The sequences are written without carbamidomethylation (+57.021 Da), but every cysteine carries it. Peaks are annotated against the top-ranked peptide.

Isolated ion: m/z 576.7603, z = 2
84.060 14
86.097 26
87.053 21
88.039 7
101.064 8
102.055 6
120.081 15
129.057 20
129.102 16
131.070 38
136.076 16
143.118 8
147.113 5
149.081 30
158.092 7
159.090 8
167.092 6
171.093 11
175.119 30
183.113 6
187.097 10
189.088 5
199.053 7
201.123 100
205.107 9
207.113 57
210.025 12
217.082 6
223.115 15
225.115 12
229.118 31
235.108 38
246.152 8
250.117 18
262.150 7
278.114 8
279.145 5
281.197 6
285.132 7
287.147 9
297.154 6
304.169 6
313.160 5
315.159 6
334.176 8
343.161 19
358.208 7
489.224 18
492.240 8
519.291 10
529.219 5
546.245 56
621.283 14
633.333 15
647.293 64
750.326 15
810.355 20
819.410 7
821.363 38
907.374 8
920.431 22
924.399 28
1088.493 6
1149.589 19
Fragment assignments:
| m/z | ion |
|---|---|
| 86.10 | Imm-L/I |
| 88.04 | a1 |
| 136.08 | Imm-Y |
| 158.09 | y1-17 |
| 175.12 | y1 |
| 201.12 | a2 |
| 229.12 | b2 |
| 250.12 | internal NY-28 |
| 278.11 | internal NY |
| 343.16 | b3 |
| 489.22 | y4 |
| 529.22 | y5-17 |
| 546.25 | y5 |
| 647.29 | y6 |
| 810.36 | y7 |
| 907.37 | y8-17 |
| 924.40 | y8 |
First choice: DINYTGPGCR
Estimated probability: 99%
PTMs: only the fixed ones
Molecular formula: C47H73N15O17S
Calculated monoisotopic mass: 1151.5030 Da
Bonds covered: 6 of 9
Residues the ladder does not order: D1-I2, P7-C9

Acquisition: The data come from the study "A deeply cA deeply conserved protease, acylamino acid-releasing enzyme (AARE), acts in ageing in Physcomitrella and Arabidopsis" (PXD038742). Sample conditions: organism: Physcomitrella patens. Proteolytic enzyme: trypsin. The instrument was Q Exactive.